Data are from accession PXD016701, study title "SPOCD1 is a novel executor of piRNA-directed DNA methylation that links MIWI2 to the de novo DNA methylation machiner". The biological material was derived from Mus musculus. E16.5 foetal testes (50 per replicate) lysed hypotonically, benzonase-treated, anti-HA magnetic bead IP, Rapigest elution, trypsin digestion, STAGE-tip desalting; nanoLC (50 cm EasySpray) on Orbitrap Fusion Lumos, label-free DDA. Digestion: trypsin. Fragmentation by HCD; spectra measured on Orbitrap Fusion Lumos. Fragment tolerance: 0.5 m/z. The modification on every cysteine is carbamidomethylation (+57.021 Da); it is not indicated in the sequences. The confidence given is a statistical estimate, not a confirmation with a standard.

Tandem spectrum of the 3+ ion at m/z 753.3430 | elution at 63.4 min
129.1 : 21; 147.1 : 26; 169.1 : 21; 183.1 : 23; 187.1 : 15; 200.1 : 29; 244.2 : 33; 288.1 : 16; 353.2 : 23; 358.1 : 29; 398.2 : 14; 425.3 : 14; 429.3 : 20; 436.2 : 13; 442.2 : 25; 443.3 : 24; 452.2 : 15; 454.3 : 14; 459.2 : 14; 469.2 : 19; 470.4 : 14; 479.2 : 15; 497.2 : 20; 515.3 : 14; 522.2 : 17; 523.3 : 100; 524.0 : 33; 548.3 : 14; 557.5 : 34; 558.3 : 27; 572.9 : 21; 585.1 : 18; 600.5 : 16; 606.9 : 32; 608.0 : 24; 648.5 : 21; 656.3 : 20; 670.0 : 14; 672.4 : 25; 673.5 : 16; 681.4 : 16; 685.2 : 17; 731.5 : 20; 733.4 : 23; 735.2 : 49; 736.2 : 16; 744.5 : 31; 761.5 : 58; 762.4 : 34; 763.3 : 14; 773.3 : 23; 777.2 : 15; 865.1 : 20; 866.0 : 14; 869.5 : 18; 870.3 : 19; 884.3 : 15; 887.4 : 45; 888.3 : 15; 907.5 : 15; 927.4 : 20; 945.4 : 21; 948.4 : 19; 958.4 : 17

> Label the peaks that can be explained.
y1-H2O or b3 2+: 129.1
y1: 147.1
b2: 200.1
y2: 244.2
y3: 358.1
b6-NH3 or y4-H2O: 469.2
b12 2+: 522.2
y5: 558.3
y6: 672.4
y7: 773.3
y8-H2O: 869.5
b10: 884.3
y8: 887.4
y8 isotope: 888.3
y9: 958.4

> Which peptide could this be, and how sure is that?
AQGGDGVLDATGEEANTNAENPK (prob. 99%)

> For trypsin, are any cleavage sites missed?
Missed cleavages: none.

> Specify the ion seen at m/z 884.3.
m/z 884.3: b10, the first 10 residues (AQGGDGVLDA), charge 1+.

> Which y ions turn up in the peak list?
y1, y2, y3, y5, y6, y7, y8 and y9.

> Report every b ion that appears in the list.
b2, b10 and b12.